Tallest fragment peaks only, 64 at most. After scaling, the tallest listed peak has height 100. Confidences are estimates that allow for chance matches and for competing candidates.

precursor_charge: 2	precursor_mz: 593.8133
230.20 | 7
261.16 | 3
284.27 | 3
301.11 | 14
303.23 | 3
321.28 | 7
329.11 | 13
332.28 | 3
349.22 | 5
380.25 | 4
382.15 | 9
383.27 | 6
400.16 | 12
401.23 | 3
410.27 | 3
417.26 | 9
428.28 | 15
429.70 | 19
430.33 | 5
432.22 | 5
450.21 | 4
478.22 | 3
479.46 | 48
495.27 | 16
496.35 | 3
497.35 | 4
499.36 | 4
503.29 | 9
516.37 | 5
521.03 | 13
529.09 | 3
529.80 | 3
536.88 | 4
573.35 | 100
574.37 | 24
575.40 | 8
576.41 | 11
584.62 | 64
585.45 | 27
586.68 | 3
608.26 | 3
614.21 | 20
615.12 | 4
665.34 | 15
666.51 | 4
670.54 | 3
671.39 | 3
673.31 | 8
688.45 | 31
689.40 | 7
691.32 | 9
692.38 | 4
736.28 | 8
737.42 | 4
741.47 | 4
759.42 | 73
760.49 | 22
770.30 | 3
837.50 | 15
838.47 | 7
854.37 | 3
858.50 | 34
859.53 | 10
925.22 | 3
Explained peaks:
303.23,y2 +KR
417.26,y3 +N
516.37,y4 +V
573.35,y5 +G
688.45,y6 +D
759.42,y7 +A
380.25,y7^2+
858.50,y8 +V
429.70,y8^2+
479.46,y9^2+ +V
536.88,y10^2+ +D
230.20,b3 +GGD
329.11,b4 +V
428.28,b5 +V
614.21,b7 +AD
770.30,b9 +GV
741.47,y7-H2O
410.27,b5-H2O
301.11,a4
400.16,a5 or y3-NH3
584.62,p-H2O^2+
574.37,y5 iso1
615.12,b7 iso1
689.40,y6 iso1
760.49,y7 iso1
859.53,y8 iso1
Peptide matches:
* GGDVVADGVNKR: confident
Monoisotopic mass: 1185.6102 Da
Precursor error: +1.6 ppm
Matched intensity: 69%
Cleavages seen: 9 of 11
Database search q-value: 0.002
Protein: Glucose-6-phosphate isomerase (pgi, A0A1M5WR47)
Protein positions: 106-117
Stretches of unproven order: K11-R12

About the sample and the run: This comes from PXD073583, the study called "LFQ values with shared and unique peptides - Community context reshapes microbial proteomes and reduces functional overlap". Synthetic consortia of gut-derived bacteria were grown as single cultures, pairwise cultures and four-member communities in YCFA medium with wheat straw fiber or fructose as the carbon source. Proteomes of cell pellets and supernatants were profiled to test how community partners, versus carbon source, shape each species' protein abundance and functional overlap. Sample conditions: medium: YCFA medium. Proteolysis was carried out with trypsin. Peptides were fragmented with CID. MS2 resolution: low (0.5 m/z tolerance).